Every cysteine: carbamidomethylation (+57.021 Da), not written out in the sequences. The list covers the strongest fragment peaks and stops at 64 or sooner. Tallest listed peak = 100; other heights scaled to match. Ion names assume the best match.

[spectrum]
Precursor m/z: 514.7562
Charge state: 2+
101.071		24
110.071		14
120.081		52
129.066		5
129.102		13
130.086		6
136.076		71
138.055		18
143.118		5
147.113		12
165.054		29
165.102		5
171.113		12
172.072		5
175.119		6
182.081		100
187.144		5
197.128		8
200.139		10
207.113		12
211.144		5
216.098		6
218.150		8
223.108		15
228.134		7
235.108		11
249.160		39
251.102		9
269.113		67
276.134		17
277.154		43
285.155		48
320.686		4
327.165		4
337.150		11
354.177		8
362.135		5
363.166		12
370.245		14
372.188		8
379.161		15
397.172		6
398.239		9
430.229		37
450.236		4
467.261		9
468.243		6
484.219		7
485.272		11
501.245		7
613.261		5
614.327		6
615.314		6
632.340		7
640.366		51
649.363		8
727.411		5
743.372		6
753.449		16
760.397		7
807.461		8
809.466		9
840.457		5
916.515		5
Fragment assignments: y1 +Y = 182.081, y2 +S = 269.113, y3 +Q = 397.172, b2 +IG = 171.113, b3 +N = 285.155, b4 +L = 398.239, b5 +S = 485.272, b6 +F = 632.340, b7 +Q = 760.397, y2-H2O = 251.102, y3-H2O = 379.161, y5-H2O = 613.261, b5-H2O = 467.261, b5-NH3 = 468.243, b6-H2O = 614.327, b6-NH3 = 615.314, b7-NH3 = 743.372, a2 = 143.118, a4 = 370.245, internal GN = 172.072, internal NL-CO = 200.139, internal SF-CO = 207.113, internal QS = 216.098, internal NL = 228.134, internal SF = 235.108, internal FQ = 276.134, internal SFQ = 363.166, internal GNLS = 372.188, immonium Q = 101.071, immonium F = 120.081, immonium Y = 136.076
First choice: IGNLSFQSY
Probability correct: 99%
Next best: none found
Modified residues: none
Elemental formula: C47H69N11O15
Theoretical neutral mass: 1027.4975 Da
Mass error: +0.4 ppm
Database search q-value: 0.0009
Protein: Cytochrome f (petA, Q3C1I8)
Location: 132-140
Termini: one end was not made by the enzyme
Order not shown by the fragments: I1-G2

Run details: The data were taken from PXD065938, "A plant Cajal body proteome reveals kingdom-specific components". Material from Nicotiana benthamiana was analysed. The study isolates plant Cajal bodies from Nicotiana benthamiana leaves by fluorescence-activated nuclei and particle sorting of coilin-GFP-labelled particles and profiles them by label-free proteomics against nuclear input and negative-control samples. TurboID proximity labelling with Cajal body proteins as baits, against free TurboID, complements the isolated proteome. The deposited runs are search-engine peak list partitions, each pooling spectra from all samples of one experiment. Sample conditions: material: leaf nuclear fractions and isolated Cajal bodies; extract: fluorescence-activated sorted nuclei and particles, crosslink reversed; method: label-free, Orbitrap Exploris 480, top20 HCD; pooled peak list. Proteins were subjected to digestion with trypsin. Fragments with a clear isotope pattern were recalculated as singly charged ions.